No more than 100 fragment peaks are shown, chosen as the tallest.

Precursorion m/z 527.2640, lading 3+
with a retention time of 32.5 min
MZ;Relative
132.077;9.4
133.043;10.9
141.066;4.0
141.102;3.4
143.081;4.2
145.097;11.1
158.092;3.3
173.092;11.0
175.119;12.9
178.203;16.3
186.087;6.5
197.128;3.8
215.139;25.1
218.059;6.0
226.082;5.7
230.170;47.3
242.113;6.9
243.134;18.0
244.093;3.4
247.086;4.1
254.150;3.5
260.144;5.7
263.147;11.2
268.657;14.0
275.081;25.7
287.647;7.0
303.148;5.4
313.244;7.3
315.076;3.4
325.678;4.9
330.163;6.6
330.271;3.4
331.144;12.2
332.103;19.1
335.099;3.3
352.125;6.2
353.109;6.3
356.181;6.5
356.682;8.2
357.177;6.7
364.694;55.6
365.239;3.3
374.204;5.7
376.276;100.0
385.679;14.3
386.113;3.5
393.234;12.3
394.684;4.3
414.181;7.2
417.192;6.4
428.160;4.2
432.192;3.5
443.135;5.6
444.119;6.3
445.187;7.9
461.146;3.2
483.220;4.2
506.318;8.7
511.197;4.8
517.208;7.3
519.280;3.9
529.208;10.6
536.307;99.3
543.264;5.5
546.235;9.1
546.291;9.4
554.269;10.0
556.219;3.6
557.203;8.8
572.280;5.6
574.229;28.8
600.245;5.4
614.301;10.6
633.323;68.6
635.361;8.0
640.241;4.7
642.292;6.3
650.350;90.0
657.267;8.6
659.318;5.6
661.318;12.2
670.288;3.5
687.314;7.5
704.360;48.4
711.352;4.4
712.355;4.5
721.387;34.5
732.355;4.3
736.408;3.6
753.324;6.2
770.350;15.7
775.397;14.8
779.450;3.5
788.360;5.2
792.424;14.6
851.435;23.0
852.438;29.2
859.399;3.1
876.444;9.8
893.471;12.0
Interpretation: LENC[Carbamidomethyl]GITAANC[Carbamidomethyl]K[TMT6plex], 0.99
Monoisotopic mass: 1578.7697 Da
Error: +0.3 ppm
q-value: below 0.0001
Protein's organism: Mus musculus
Observed mass: 1578.770 Da
Order not shown by the fragments: L1-E2
Identified fragments: 133.043 -> immonium C(cam); 143.081 -> int. AA; 145.097 -> int. TA-CO; 158.092 -> int. AN-CO; 173.092 -> int. TA; 186.087 -> int. AN; 215.139 -> a2; 218.059 -> int. C[Carbamidomethyl]G; 226.082 -> int. EN-H2O; 230.170 -> intact tag; 243.134 -> b2; 244.093 -> int. EN; 247.086 -> int. NC[Carbamidomethyl]-CO; 260.144 -> y2-NH3²⁺; 268.657 -> y2²⁺; 275.081 -> int. NC[Carbamidomethyl]; 325.678 -> y3²⁺; 331.144 -> int. C[Carbamidomethyl]GI; 332.103 -> int. NC[Carbamidomethyl]G; 357.177 -> b3; 376.276 -> y1; 432.192 -> int. C[Carbamidomethyl]GIT; 445.187 -> int. NC[Carbamidomethyl]GI; 461.146 -> int. ENC[Carbamidomethyl]G; 517.208 -> b4; 519.280 -> y2-NH3; 536.307 -> y2; 546.235 -> a5; 556.219 -> b5-H2O; 557.203 -> b5-NH3; 574.229 -> b5; 633.323 -> y3-NH3; 650.350 -> y3; 659.318 -> a6; 670.288 -> b6-NH3; 687.314 -> b6; 704.360 -> y4-NH3; 721.387 -> y4; 770.350 -> b7-H2O; 775.397 -> y5-NH3; 788.360 -> b7; 792.424 -> y5; 859.399 -> b8; 876.444 -> y6-NH3; 893.471 -> y6

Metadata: Species: Mus musculus. Sample conditions: run type: fraction series; material: liver; genotype: Hlcs floxed; time: 24 h fasted; tmt mix: eGFP-injected control and iCre-injected Hlcs liver knockout; fraction: 12. enzyme=trypsin. The measurements used Orbitrap Fusion Lumos as the mass spectrometer and HCD for fragmentation.